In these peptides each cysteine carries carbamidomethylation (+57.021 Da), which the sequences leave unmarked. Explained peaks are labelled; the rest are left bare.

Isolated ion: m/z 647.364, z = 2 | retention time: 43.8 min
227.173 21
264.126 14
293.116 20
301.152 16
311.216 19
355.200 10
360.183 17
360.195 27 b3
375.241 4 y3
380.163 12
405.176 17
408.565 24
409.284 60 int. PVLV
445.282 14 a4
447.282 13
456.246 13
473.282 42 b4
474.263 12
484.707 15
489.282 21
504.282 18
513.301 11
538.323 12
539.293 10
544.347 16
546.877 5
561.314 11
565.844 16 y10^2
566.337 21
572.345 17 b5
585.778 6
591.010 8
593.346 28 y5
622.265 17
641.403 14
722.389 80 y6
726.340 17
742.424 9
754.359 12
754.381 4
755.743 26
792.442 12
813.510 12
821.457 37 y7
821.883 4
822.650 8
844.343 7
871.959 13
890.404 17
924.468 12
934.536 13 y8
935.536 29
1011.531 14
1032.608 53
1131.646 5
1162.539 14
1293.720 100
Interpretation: YPVLVEAFSIR
Confidence: secure
Modified residues: none
Explained intensity: 31%
Cleavages seen: 6 of 10
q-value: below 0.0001
From protein: N-methylhydantoinase HyuB (CCNA_02454, A0A0H3C9T9)
Location: 1091-1101
Taxon: Caulobacter vibrioides
Precursor neutral mass: 1292.713 Da
Residues whose order the peaks leave open: P2-V3, A7-F8, S9-R11

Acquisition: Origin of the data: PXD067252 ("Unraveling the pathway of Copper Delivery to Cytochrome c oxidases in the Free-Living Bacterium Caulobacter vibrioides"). Organism: Caulobacter vibrioides NA1000. Sample details: strain: NA1000; material: whole cells. enzyme=trypsin. Mass spectrometer: timsTOF Pro.